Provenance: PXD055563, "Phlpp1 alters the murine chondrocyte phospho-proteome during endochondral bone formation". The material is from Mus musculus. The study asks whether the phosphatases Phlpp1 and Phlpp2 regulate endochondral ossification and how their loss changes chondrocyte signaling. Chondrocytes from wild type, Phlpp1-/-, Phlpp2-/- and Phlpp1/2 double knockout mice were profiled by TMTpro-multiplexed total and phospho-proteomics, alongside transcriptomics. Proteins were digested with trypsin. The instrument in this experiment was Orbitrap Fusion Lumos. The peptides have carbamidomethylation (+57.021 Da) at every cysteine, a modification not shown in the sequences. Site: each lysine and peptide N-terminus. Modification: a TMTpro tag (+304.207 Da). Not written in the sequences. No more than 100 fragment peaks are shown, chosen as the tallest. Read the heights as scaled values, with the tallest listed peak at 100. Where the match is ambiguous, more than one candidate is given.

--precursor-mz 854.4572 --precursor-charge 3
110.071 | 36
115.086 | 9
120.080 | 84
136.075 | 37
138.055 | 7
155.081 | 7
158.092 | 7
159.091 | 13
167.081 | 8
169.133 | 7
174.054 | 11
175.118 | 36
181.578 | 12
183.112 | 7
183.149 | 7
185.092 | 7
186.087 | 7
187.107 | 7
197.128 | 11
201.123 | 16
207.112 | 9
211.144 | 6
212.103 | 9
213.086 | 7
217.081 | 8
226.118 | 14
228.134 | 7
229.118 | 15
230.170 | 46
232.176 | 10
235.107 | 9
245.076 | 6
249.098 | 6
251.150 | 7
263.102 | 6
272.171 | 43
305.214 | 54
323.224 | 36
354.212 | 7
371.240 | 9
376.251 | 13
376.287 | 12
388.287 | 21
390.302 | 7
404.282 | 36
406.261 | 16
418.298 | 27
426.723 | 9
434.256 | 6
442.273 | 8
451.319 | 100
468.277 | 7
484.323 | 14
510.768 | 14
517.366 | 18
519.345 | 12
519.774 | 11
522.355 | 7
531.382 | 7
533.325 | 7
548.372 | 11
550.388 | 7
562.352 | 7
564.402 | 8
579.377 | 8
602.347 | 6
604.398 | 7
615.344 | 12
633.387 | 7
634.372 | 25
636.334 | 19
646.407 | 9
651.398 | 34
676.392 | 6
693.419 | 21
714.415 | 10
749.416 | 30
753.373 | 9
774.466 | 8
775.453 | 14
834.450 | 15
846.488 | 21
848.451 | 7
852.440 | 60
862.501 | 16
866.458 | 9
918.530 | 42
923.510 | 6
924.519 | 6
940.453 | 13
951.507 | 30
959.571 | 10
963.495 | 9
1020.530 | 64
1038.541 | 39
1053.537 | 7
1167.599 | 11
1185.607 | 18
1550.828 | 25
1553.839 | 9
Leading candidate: TIDW(+31.99)VSFVEVMPQNQK, 90%
Modified residues: dioxidation on W4; Formula: C103[13C]14H183N23[15N]4O34S; Calculated mass: 2560.3493 Da; Precursor error: +0.2 ppm; Share of listed intensity explained: 38%; Bonds covered: 11 of 15; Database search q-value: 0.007; Source protein: ATP synthase peripheral stalk subunit d, mitochondrial (Atp5pd, Q9DCX2)
Fragment matches: imm F at 120.080 | imm W at 159.091 | intact tag at 305.214 | b1+ at 406.261 | y1+ at 451.319 | b2+ at 519.345 | y2-NH3+ at 562.352 | y2+ at 579.377 | b3+ at 634.372 | y3-NH3+ at 676.392 | y3+ at 693.419 | precursor-H2O+++ at 848.451 | b4+ at 852.440 | y5+ at 918.530 | a5+ at 923.510 | a5+ M+1 at 924.519 | b5+ at 951.507 | b6-H2O+ at 1020.530 | b6+ at 1038.541 | b7-H2O+ at 1167.599 | b7+ at 1185.607